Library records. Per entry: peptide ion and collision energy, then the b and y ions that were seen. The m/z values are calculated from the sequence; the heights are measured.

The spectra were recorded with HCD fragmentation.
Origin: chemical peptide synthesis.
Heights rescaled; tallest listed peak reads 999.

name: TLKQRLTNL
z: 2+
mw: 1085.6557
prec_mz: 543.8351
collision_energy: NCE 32
mz: [132.102,215.139,246.145,314.200,343.234,347.193,370.742,421.266,436.769,471.293,478.288,493.311,616.378,627.394,740.478,744.436,841.525,872.531,955.568,985.615]
intensity: [60,180,100,40,20,30,20,50,639,40,140,170,140,110,60,629,90,999,60,30]
label: ["y1","b2","y2","b5^2","b3","y3","b6^2","b7^2","y7^2","b4","b8^2","y8^2","y5","b5","b6","y6","b7","y7","b8","y8"]

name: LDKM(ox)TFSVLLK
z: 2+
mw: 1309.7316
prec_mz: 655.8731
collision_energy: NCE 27
mz: [147.113,229.118,260.197,357.213,373.281,469.736,472.349,504.249,526.278,541.818,559.381,599.331,605.296,706.450,752.365,807.497,839.397,938.465,954.533,1051.549,1082.628,1164.633]
intensity: [290,60,250,110,140,50,20,90,30,999,70,400,30,130,30,330,30,110,400,160,70,80]
label: ["y1","b2","y2","b3","y3","b8^2","y4","b4","b9^2","y9^2","y5","y10^2","b5","y6","b6","y7","b7","b8","y8","b9","y9","b10"]

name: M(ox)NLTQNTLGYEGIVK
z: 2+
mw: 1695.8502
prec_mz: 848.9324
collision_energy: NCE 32
mz: [147.113,246.181,262.086,359.265,375.170,416.287,476.217,545.329,604.276,708.393,718.319,765.414,819.367,878.498,932.451,979.546,989.472,1093.589,1221.647,1322.695,1435.779]
intensity: [150,230,999,40,739,350,140,220,30,130,50,569,10,280,10,260,10,430,260,579,120]
label: ["y1","y2","b2","y3","b3","y4","b4","y5","b5","y6","b6","y7","b7","y8","b8","y9","b9","y10","y11","y12","y13"]